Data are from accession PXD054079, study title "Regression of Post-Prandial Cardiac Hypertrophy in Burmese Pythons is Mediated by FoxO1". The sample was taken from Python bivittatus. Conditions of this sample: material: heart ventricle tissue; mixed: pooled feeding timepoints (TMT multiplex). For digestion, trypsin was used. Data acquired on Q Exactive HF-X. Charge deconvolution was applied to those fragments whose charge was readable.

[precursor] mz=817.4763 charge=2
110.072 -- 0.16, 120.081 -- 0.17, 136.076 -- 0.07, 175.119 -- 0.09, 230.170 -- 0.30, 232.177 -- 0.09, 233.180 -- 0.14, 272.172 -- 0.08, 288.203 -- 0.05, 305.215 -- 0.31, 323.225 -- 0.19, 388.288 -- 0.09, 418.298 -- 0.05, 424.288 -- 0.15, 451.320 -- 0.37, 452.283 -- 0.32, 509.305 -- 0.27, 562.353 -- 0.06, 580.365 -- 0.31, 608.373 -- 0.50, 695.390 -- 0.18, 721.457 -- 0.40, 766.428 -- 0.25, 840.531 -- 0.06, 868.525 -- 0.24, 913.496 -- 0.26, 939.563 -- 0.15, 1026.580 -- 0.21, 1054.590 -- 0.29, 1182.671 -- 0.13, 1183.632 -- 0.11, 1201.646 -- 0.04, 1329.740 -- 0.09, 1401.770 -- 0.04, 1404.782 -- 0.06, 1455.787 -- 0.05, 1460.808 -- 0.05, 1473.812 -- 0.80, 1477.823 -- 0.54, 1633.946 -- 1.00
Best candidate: (+304.21)-FGVLFADEK(+304.21) (0.99)
Modifications: a TMTpro tag on the N-terminus and a TMTpro tag on K9
Chemical formula: C65[13C]14H122N12[15N]4O20
Protein: Costars family protein ABRACL (ABRACL, A0A9F2KVU9)
Measured neutral mass: 1632.938 Da
What each peak is: 451.320 y1, 580.365 y2, 695.390 y3, 766.428 y4, 913.496 y5, 1026.580 y6, 1182.671 y8, 452.283 b1, 509.305 b2, 608.373 b3, 721.457 b4, 868.525 b5, 939.563 b6, 1054.590 b7, 1183.632 b8, 562.353 y2-H2O, 424.288 a1, 840.531 a5, 1633.946 precursor, 120.081 imm F, 305.215 whole tag